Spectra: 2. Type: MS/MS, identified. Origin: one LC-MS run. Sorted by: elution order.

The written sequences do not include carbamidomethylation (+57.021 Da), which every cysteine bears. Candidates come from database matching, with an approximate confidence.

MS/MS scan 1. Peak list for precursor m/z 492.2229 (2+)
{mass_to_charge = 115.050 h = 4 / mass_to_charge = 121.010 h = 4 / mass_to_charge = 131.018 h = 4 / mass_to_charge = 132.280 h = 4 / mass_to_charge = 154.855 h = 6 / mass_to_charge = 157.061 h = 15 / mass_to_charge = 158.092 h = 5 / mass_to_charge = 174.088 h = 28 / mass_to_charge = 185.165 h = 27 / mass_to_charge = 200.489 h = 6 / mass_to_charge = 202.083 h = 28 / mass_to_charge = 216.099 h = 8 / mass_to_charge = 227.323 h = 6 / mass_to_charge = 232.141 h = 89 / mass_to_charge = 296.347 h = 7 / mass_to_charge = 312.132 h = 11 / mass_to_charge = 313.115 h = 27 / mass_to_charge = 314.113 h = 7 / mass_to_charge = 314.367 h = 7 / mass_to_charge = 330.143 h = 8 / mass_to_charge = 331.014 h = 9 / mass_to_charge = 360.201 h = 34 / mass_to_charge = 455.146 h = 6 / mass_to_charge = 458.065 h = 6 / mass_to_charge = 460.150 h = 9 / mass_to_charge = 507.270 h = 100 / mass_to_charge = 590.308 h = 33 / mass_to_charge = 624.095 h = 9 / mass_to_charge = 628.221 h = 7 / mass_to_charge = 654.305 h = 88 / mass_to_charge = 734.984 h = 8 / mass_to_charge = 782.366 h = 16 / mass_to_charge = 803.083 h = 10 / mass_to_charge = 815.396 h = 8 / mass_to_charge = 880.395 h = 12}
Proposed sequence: NSQM(ox)FQGR [99%]
Matched intensity: 74%; Bond coverage: 5 of 7; From protein: Carboxypeptidase D (CPD, O75976)
Fragment assignments:
{mass_to_charge = 115.050 h = 4 ion = none / mass_to_charge = 121.010 h = 4 ion = none / mass_to_charge = 131.018 h = 4 ion = none / mass_to_charge = 132.280 h = 4 ion = none / mass_to_charge = 154.855 h = 6 ion = none / mass_to_charge = 157.061 h = 15 ion = none / mass_to_charge = 158.092 h = 5 ion = y1-NH3 / mass_to_charge = 174.088 h = 28 ion = a2 / mass_to_charge = 185.165 h = 27 ion = none / mass_to_charge = 200.489 h = 6 ion = none / mass_to_charge = 202.083 h = 28 ion = b2 / mass_to_charge = 216.099 h = 8 ion = internal SQ / mass_to_charge = 227.323 h = 6 ion = none / mass_to_charge = 232.141 h = 89 ion = y2 / mass_to_charge = 296.347 h = 7 ion = none / mass_to_charge = 312.132 h = 11 ion = b3-H2O / mass_to_charge = 313.115 h = 27 ion = b3-NH3 / mass_to_charge = 314.113 h = 7 ion = none / mass_to_charge = 314.367 h = 7 ion = none / mass_to_charge = 330.143 h = 8 ion = b3 / mass_to_charge = 331.014 h = 9 ion = none / mass_to_charge = 360.201 h = 34 ion = y3 / mass_to_charge = 455.146 h = 6 ion = none / mass_to_charge = 458.065 h = 6 ion = none / mass_to_charge = 460.150 h = 9 ion = b4-NH3 / mass_to_charge = 507.270 h = 100 ion = y4 / mass_to_charge = 590.308 h = 33 ion = y5-CH4SO / mass_to_charge = 624.095 h = 9 ion = none / mass_to_charge = 628.221 h = 7 ion = none / mass_to_charge = 654.305 h = 88 ion = y5 / mass_to_charge = 734.984 h = 8 ion = none / mass_to_charge = 782.366 h = 16 ion = y6 / mass_to_charge = 803.083 h = 10 ion = none / mass_to_charge = 815.396 h = 8 ion = none / mass_to_charge = 880.395 h = 12 ion = none}

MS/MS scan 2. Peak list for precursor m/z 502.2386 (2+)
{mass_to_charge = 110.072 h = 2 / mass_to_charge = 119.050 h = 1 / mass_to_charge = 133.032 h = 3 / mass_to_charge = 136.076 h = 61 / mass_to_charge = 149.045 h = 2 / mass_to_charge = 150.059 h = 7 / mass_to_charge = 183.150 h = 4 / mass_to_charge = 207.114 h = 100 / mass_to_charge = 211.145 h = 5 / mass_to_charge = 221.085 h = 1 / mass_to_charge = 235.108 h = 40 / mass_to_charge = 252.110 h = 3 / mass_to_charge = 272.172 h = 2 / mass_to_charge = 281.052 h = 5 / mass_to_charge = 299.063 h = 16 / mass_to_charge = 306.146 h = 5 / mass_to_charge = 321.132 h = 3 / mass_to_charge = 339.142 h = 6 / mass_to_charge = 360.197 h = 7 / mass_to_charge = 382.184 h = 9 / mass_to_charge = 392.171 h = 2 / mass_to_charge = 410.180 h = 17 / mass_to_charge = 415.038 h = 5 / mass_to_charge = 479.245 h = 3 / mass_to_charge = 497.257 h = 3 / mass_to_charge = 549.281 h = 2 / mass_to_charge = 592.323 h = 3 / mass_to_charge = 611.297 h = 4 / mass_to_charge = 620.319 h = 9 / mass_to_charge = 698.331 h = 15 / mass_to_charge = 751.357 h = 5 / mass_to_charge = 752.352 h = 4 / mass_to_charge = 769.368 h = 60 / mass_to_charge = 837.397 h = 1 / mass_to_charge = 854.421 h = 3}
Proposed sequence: AYASNHPIM [99%]
Matched intensity: 85%; Bond coverage: 6 of 8; From protein: Carboxypeptidase D (CPD, O75976)
Fragment assignments:
{mass_to_charge = 110.072 h = 2 ion = immonium H / mass_to_charge = 119.050 h = 1 ion = none / mass_to_charge = 133.032 h = 3 ion = none / mass_to_charge = 136.076 h = 61 ion = immonium Y / mass_to_charge = 149.045 h = 2 ion = none / mass_to_charge = 150.059 h = 7 ion = y1 / mass_to_charge = 183.150 h = 4 ion = internal PI-CO / mass_to_charge = 207.114 h = 100 ion = a2 / mass_to_charge = 211.145 h = 5 ion = internal PI / mass_to_charge = 221.085 h = 1 ion = none / mass_to_charge = 235.108 h = 40 ion = b2 / mass_to_charge = 252.110 h = 3 ion = internal NH / mass_to_charge = 272.172 h = 2 ion = none / mass_to_charge = 281.052 h = 5 ion = none / mass_to_charge = 299.063 h = 16 ion = none / mass_to_charge = 306.146 h = 5 ion = b3 / mass_to_charge = 321.132 h = 3 ion = internal SNH-H2O / mass_to_charge = 339.142 h = 6 ion = internal SNH / mass_to_charge = 360.197 h = 7 ion = y3 / mass_to_charge = 382.184 h = 9 ion = none / mass_to_charge = 392.171 h = 2 ion = none / mass_to_charge = 410.180 h = 17 ion = internal ASNH / mass_to_charge = 415.038 h = 5 ion = none / mass_to_charge = 479.245 h = 3 ion = y4-H2O / mass_to_charge = 497.257 h = 3 ion = y4 / mass_to_charge = 549.281 h = 2 ion = none / mass_to_charge = 592.323 h = 3 ion = none / mass_to_charge = 611.297 h = 4 ion = y5 / mass_to_charge = 620.319 h = 9 ion = none / mass_to_charge = 698.331 h = 15 ion = y6 / mass_to_charge = 751.357 h = 5 ion = y7-H2O / mass_to_charge = 752.352 h = 4 ion = none / mass_to_charge = 769.368 h = 60 ion = y7 / mass_to_charge = 837.397 h = 1 ion = b8-NH3 / mass_to_charge = 854.421 h = 3 ion = b8}

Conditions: Biological source: Homo sapiens. Fragmentation = HCD.